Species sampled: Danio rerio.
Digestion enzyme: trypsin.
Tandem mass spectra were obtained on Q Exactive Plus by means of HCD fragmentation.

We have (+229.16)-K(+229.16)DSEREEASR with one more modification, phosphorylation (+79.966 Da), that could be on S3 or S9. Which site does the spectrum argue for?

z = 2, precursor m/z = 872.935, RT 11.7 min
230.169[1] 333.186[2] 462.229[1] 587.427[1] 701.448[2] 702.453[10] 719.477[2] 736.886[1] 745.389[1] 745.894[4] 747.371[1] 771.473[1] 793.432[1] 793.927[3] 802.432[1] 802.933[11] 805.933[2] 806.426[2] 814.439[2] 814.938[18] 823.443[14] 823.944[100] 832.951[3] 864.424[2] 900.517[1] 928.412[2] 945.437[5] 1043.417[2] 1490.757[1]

ion(s): y3 at 333.186, y4 at 462.229 and y6 at 747.371 | fits: S3 | does not fit: S9. The modification is located at S3, i.e. (+229.16)-K(+229.16)DS(+79.97)EREEASR.

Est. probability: 0.99
Peak assignments:
intact tag 230.169
y3 333.186
y4 462.229
b1 587.427
b2 702.453
b9-H3PO4 2+ 736.886
y6 747.371
b3-H3PO4 771.473
prec-H3PO4 2+ 823.944
prec-NH3 2+ 864.424
b4-H3PO4 900.517
y8-H3PO4 945.437
y8 1043.417